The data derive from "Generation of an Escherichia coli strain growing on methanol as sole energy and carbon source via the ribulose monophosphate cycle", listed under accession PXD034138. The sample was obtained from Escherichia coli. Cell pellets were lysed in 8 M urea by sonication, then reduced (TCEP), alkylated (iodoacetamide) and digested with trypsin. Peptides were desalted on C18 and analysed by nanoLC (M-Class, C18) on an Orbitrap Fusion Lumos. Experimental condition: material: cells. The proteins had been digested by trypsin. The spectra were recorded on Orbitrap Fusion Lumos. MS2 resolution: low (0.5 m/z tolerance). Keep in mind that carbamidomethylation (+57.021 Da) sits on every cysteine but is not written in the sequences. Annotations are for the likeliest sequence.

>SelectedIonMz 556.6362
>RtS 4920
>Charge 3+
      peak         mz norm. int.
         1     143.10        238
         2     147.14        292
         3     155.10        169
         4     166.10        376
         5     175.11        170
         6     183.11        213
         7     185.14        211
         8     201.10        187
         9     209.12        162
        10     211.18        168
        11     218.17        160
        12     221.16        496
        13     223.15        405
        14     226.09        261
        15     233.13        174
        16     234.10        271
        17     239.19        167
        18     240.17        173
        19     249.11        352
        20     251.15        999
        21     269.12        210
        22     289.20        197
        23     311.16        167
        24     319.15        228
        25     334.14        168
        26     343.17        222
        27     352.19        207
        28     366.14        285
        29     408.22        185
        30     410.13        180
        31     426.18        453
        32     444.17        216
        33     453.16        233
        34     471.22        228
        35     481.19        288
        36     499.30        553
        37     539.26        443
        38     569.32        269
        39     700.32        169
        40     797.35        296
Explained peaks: 147.14 (y1), 223.15 (a2), 233.13 (b2-H2O), 251.15 (b2), 319.15 (y3), 334.14 (b3-H2O), 352.19 (b3), 471.22 (a4), 481.19 (b4-H2O), 499.30 (b4), 569.32 (y5), 700.32 (y6), 797.35 (y7)
Matches:
- IHTFIATSPMHIATK (0.98)
PTMs: none
Explained intensity: 39%
Cleavages seen: 8 of 14
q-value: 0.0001
Precursor neutral mass: 1666.887 Da
Order not fixed by the main ion series: I1-H2, I5-S8, H11-I12, A13-T14